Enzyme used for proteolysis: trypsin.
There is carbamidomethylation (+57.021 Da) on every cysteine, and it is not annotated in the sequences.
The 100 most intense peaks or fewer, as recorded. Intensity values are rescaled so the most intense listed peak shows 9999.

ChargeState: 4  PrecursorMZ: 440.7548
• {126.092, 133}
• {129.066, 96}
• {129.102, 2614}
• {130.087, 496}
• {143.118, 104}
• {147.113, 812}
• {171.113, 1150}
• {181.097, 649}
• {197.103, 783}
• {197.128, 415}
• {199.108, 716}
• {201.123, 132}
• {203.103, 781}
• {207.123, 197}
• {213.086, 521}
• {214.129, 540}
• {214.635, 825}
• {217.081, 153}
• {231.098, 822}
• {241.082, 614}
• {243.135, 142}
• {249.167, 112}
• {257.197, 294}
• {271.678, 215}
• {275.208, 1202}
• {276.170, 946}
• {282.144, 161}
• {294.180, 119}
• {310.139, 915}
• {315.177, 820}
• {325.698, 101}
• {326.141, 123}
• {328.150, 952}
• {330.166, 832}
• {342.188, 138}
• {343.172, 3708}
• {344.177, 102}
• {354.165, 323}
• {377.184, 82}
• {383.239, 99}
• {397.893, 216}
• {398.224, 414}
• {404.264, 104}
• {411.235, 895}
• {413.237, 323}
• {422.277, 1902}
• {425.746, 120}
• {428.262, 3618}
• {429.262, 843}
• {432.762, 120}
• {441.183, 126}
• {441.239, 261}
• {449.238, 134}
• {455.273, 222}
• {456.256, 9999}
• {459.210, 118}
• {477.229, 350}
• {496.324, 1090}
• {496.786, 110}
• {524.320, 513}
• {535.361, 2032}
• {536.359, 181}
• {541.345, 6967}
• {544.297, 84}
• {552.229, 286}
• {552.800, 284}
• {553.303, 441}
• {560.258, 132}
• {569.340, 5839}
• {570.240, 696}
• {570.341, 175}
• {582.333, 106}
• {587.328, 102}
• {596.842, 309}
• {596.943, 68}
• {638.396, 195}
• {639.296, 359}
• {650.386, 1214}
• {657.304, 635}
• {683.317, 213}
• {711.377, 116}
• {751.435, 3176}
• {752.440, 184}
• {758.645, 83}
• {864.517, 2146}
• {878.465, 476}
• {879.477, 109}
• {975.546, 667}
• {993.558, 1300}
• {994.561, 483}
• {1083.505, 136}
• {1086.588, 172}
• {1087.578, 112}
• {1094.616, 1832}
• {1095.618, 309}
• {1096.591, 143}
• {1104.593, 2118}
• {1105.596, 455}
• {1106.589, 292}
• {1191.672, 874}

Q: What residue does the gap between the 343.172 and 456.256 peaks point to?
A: The distance between the peaks is 113.084, which fits the residue mass of leucine or isoleucine (L/I), 113.084.

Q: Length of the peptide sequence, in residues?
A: Length: 15 residues.

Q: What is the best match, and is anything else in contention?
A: GRELLPTEITDLFKK
P(correct): 0.99

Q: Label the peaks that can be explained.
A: {"129.10": "y1-H2O+", "130.09": "y1-NH3+", "147.11": "y1+", "171.11": "int PT-CO", "181.10": "int PT-H2O", "197.10": "b2-NH3+", "199.11": "int PT", "203.10": "int TE-CO", "213.09": "int TE-H2O", "214.13": "b2+", "217.08": "int TD", "231.10": "int TE", "243.14": "int EL", "257.20": "y2-H2O+", "275.21": "y2+", "276.17": "b5-H2O++", "310.14": "int PTE-H2O", "315.18": "a3+", "325.70": "y5++", "328.15": "int PTE", "330.17": "int ITD", "343.17": "b3+", "344.18": "b3+ M+1", "397.89": "y10+++", "404.26": "y3-H2O+", "422.28": "y3+", "428.26": "a4+", "429.26": "a4+ M+1", "432.76": "y7++", "456.26": "b4+", "459.21": "int EITD", "535.36": "y4+", "541.35": "a5+", "569.34": "b5+", "570.34": "b5+ M+1", "587.33": "y10-H2O++", "650.39": "y5+", "657.30": "int PTEITD", "751.44": "y6+", "752.44": "y6+ M+1", "864.52": "y7+", "878.47": "b8-H2O+", "975.55": "y8-H2O+", "993.56": "y8+", "994.56": "y8+ M+1", "1094.62": "y9+", "1095.62": "y9+ M+1", "1191.67": "y10+"}

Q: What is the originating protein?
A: 2-isopropylmalate synthase (SMACR_05453, A0A8S8ZLV2), residues 429 to 443.

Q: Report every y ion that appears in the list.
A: y1, y2, y3, y4, y5, y6, y7, y8, y9 and y10.

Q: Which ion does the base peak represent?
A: Peak m/z 456.256 -> b4+: the first 4 residues (GREL), charge 1+.

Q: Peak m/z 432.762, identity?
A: It is y7++ at m/z 432.762: the last 7 residues (ITDLFKK), charge 2+.